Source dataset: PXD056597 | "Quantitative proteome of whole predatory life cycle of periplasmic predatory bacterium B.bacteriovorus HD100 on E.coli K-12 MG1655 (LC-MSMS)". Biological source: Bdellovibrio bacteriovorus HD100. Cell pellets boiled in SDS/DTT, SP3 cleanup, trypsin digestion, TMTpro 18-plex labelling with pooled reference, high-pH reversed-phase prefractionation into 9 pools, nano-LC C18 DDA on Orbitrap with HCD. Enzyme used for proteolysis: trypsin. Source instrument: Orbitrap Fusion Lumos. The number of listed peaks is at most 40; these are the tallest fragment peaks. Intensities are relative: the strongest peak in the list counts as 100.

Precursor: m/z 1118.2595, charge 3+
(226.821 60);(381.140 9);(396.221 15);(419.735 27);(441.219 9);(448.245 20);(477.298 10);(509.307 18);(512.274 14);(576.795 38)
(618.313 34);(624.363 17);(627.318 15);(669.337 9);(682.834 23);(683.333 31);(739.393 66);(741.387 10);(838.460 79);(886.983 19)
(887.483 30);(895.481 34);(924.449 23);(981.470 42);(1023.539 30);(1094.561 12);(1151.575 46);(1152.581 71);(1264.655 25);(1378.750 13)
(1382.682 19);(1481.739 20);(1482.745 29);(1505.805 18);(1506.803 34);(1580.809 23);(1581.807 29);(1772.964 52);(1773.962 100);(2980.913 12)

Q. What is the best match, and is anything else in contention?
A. (tmtpro)-TAFDVGQETEVVPGIGALLGLGPSAVEHER
Probability correct: 0.99
Lower-ranked matches: none found

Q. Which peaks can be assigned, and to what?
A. 441.22 y3; 924.45 y8; 981.47 y9; 1094.56 y10; 1151.58 y11; 1264.66 y12; 1505.81 y15; 1772.96 y18; 886.98 y18++; 477.30 b2; 624.36 b3; 739.39 b4; 838.46 b5; 895.48 b6; 1023.54 b7; 1152.58 b8; 1382.68 b10; 1481.74 b11; 1580.81 b12; 396.22 int PGIGA; 509.31 int PGIGAL; 887.48 y18++ isotope; 1482.75 b11 isotope; 1581.81 b12 isotope; 1773.96 y18 isotope

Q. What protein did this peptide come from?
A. Transporter (Bd0260, Q6MR39), residues 225 to 254.

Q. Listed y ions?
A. y3, y8, y9, y10, y11, y12, y15 and y18.

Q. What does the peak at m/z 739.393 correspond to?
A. What appears at m/z 739.393 is b4, namely the first 4 residues (TAFD), charge 1+.

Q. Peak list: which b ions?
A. b2, b3, b4, b5, b6, b7, b8, b10, b11 and b12.